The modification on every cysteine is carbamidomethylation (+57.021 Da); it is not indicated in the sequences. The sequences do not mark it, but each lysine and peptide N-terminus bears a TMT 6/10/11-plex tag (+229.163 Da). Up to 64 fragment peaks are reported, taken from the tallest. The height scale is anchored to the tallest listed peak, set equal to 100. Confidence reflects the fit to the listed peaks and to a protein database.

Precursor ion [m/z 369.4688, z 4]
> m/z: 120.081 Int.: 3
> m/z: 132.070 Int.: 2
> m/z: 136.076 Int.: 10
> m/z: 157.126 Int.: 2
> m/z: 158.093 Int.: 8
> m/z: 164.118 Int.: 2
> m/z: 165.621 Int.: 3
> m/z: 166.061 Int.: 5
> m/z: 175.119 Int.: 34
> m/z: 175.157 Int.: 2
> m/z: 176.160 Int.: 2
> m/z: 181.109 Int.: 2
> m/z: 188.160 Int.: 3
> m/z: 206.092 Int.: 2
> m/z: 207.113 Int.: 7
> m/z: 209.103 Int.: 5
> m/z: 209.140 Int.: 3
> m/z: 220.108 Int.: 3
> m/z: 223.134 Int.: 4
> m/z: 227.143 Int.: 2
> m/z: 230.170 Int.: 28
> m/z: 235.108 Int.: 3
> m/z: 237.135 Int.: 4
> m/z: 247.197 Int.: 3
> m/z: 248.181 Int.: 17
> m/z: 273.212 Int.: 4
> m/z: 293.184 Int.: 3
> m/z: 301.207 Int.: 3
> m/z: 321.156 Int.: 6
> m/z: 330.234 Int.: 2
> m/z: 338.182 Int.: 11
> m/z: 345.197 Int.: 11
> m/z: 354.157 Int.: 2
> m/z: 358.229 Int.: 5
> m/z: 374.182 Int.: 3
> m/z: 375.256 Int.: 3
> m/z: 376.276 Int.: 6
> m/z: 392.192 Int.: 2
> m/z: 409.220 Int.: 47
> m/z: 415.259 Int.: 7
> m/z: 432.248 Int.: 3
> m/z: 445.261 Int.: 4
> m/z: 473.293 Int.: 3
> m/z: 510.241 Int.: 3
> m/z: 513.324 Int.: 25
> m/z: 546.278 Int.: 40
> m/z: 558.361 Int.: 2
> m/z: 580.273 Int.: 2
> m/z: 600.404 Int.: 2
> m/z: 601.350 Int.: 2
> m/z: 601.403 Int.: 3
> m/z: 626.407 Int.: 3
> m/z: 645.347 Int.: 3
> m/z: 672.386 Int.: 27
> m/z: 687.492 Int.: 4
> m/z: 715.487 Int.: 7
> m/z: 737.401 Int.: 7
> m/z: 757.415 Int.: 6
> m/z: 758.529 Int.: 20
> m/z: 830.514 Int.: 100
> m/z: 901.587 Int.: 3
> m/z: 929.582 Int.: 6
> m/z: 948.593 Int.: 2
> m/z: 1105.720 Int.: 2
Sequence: QKDVHAYR
Probability correct: 0.99
Competing matches: -
Formula: C60[13C]8H109N17[15N]2O17
Precursor error: +0.2 ppm
Precursor neutral mass: 1473.846 Da
Annotation: 175.119 (y1 +R), 338.182 (y2 +Y), 409.220 (y3 +A), 546.278 (y4 +H), 645.347 (y5 +V), 358.229 (b1 +Q), 715.487 (b2 +K), 830.514 (b3 +D), 929.582 (b4 +V), 158.093 (y1-NH3), 321.156 (y2-NH3), 392.192 (y3-NH3), 330.234 (a1), 687.492 (a2), 901.587 (a4), 181.109 (internal-HA-CO), 207.113 (internal-AY-CO), 209.103 (internal-HA), 209.140 (internal-VH-CO), 235.108 (internal-AY), 237.135 (internal-VH), 473.293 (internal-KD), 136.076 (Y immonium), 230.170 (cleaved tag)

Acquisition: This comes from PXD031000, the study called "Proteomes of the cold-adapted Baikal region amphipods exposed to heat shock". Sample details: organism: Eulimnogammarus verrucosus; material: whole body; mixed conditions: heat shock (24.6 °C, 24 h), control 6 °C before and after exposition, pooled reference. Digestion of the proteins employed trypsin. Measured on Q Exactive. Multiply charged fragments may be listed at their singly charged m/z, since the data were charge-deconvoluted.